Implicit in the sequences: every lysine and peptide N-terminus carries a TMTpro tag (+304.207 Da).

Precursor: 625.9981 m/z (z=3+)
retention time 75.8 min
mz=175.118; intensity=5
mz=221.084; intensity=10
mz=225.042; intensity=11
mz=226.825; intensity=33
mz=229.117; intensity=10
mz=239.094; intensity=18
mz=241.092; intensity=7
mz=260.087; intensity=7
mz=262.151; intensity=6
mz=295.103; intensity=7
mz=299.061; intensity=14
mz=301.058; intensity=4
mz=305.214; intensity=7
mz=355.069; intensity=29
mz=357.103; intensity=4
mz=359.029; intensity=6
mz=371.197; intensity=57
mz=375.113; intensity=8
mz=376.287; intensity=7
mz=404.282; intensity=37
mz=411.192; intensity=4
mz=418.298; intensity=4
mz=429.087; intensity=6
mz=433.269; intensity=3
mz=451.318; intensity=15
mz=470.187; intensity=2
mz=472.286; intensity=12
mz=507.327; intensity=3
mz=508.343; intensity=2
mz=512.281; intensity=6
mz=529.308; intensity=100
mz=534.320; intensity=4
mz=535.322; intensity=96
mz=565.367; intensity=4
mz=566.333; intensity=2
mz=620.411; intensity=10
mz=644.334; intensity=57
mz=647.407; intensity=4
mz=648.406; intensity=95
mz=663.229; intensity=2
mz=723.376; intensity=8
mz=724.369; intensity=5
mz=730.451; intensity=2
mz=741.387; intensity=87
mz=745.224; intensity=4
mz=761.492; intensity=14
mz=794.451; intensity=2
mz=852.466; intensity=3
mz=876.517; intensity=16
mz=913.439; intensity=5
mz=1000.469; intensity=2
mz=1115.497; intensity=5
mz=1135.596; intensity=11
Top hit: VMILDSGDPN(+0.98)GPLSR (0.99)
Modifications: deamidation on N10
Chemical formula: C74[13C]7H135N19[15N]2O27S
Matched intensity: 76%
Bond coverage: 12 of 14
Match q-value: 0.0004
Peak labels: 175.12 y1; 262.15 y2; 472.29 y4; 529.31 y5; 644.33 y6; 741.39 y7; 371.20 y7^2+; 913.44 y9; 1000.47 y10; 1115.50 y11; 404.28 b1; 535.32 b2; 648.41 b3; 761.49 b4; 876.52 b5; 1135.60 b8; 512.28 y5-17; 723.38 y7-18; 376.29 a1; 507.33 a2; 620.41 a3; 229.12 int LD; 260.09 int DSG; 375.11 int DSGD; 305.21 cleaved tag

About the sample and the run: Proteolysis: trypsin. MS instrument: Orbitrap Fusion Lumos.